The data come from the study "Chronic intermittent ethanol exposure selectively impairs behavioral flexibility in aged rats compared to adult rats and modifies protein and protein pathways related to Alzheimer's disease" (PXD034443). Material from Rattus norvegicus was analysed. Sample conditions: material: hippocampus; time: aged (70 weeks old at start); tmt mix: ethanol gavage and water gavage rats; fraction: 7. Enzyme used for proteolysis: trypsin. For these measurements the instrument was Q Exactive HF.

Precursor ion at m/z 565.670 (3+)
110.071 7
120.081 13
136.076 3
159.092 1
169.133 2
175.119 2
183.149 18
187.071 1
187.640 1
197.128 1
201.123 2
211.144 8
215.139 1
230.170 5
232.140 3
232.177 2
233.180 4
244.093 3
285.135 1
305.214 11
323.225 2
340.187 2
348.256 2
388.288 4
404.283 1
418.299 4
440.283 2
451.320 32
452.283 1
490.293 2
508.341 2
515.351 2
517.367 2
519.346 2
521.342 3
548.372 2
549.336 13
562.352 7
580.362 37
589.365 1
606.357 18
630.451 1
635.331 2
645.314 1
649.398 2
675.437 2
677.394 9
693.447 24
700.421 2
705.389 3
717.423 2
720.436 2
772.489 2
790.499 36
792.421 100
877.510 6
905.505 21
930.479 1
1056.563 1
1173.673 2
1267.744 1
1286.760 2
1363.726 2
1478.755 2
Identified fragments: 451.320 y1+ | 580.362 y2+ | 693.447 y3+ | 790.499 y4+ | 549.336 b2+ | 606.357 b3+ | 677.394 b4+ | 792.421 b5+ | 905.505 b6+ | 562.352 y2-H2O+ | 675.437 y3-H2O+ | 772.489 y4-H2O+ | 521.342 a2+ | 649.398 a4+ | 877.510 a6+ | 183.149 internal-LP-CO | 187.071 internal-AD | 211.144 internal-LP | 244.093 internal-GAD | 340.187 internal-PLE | 120.081 F immonium | 305.214 tag ion
Leading candidate: (tmtpro)-PFGADLPLEK(tmtpro)
Estimated probability: 0.99
Not ruled out: none in contention
Modifications: a TMTpro tag on the N-terminus and a TMTpro tag on K10
Calculated monoisotopic mass: 1693.9900 Da
Intensity explained: 81%
Protein match: Peroxisomal acyl-coenzyme A oxidase 3 (Acox3, Q63448)
Location: 64-73
Organism: Rattus norvegicus
Neutral mass: 1693.988 Da
Residues the ladder does not order: P1-F2